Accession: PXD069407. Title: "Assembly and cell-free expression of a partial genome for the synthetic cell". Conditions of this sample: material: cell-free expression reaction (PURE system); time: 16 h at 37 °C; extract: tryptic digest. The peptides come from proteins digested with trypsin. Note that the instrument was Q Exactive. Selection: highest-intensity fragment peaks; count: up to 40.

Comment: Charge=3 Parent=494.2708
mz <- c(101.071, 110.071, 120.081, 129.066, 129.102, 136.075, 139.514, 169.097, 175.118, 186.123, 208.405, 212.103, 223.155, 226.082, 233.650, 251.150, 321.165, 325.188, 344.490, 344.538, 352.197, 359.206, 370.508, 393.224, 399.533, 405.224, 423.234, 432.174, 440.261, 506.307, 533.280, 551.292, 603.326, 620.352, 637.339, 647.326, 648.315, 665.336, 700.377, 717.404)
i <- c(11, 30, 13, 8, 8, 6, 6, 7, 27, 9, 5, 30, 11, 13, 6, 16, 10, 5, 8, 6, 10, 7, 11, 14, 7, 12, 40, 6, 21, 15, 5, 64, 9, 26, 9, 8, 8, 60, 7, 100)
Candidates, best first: {"HLTAQNVPNLFAR": 0.99}
Formula: C66H105N21O18; Error: -2.7 ppm; Explained intensity: 80%; Bond coverage: 10 of 12; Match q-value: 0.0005; Source protein: Phosphatidylserine decarboxylase proenzyme (psd, P0A8K3); Protein positions: 169-181; Residues whose order the peaks leave open: H1-L2, F11-A12
Peak annotations:
101.071  imm. Q
110.071  imm. H
120.081  imm. F
175.118  y1
212.103  int PN
223.155  a2
251.150  b2
325.188  int PNL
352.197  b3
359.206  y6++
393.224  y3
405.224  b4-H2O
423.234  b4
506.307  y4
533.280  b5-H2O
551.292  b5
603.326  y5-NH3
620.352  y5
637.339  a6
647.326  b6-H2O
648.315  b6-NH3
665.336  b6
700.377  y6-NH3
717.404  y6